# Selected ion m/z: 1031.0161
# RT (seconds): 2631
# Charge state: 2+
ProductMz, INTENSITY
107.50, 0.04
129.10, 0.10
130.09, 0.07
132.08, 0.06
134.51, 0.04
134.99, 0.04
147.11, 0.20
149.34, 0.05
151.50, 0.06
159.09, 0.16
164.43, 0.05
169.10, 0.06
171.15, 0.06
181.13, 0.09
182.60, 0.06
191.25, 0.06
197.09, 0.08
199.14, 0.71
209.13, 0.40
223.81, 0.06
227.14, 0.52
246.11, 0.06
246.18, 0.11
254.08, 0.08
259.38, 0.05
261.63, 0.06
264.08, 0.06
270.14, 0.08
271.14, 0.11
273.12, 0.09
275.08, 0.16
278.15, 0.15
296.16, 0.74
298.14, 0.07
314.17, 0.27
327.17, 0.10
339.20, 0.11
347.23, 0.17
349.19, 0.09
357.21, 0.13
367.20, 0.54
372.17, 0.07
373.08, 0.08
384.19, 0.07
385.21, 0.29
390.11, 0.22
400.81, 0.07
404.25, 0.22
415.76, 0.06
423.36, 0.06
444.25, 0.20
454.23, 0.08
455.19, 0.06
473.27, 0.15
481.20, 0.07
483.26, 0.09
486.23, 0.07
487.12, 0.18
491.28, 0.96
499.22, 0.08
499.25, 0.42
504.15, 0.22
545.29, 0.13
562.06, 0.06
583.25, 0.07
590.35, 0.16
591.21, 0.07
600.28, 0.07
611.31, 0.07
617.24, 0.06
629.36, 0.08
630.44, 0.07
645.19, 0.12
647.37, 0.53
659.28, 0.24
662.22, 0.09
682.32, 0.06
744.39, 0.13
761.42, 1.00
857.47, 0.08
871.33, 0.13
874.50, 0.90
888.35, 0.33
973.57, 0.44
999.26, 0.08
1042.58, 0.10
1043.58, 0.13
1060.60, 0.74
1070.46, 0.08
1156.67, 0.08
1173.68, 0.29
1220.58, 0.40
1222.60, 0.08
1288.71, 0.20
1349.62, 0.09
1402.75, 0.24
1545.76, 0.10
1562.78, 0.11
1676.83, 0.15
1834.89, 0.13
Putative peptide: [Delta:H(2)C(2)]-VTSANC[Carbamidomethyl]NDLSVINGVSGTVK
P(correct): 90%
Other possibilities: -
Theoretical neutral mass: 2060.0208 Da | Share of listed intensity explained: 74% | Backbone bonds with an ion: 18 of 19 | Observed mass: 2060.018 Da | Order not shown by the fragments: V1-T2
What each peak is: 147.11 is y1 | 246.18 is y2 | 347.23 is y3 | 404.25 is y4 | 491.28 is y5 | 590.35 is y6 | 647.37 is y7 | 761.42 is y8 | 874.50 is y9 | 973.57 is y10 | 1060.60 is y11 | 1173.68 is y12 | 1288.71 is y13 | 1402.75 is y14 | 1562.78 is y15 | 1676.83 is y16 | 1834.89 is y18 | 227.14 is b2 | 314.17 is b3 | 385.21 is b4 | 499.25 is b5 | 659.28 is b6 | 888.35 is b8 | 129.10 is y1-H2O | 130.09 is y1-NH3 | 473.27 is y5-H2O | 629.36 is y7-H2O | 744.39 is y8-NH3 | 857.47 is y9-NH3 | 1042.58 is y11-H2O | 1043.58 is y11-NH3 | 1545.76 is y15-NH3 | 209.13 is b2-H2O | 296.16 is b3-H2O | 367.20 is b4-H2O | 871.33 is b8-NH3 | 1070.46 is b10-H2O | 199.14 is a2 | 357.21 is a4 | 246.11 is internal SGT | 271.14 is internal NGV | 273.12 is internal SAN | 275.08 is internal NC[Carbamidomethyl] | 390.11 is internal C[Carbamidomethyl]ND | 504.15 is internal NC[Carbamidomethyl]ND

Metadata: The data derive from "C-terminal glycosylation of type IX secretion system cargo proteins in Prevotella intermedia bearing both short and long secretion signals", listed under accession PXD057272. Derived from Prevotella intermedia ATCC 25611 = DSM 20706. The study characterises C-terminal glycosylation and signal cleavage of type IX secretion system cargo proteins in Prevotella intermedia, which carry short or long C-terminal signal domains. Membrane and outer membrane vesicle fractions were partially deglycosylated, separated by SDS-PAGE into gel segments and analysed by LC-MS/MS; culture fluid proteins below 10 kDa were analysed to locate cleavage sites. Experimental condition: strain: ATCC 25611; medium: brain-heart infusion and tryptic soy broth with hemin, vitamin K and cysteine; time: 24 h growth. Peptides were produced with trypsin as the protease. Instrument = Orbitrap Fusion Lumos.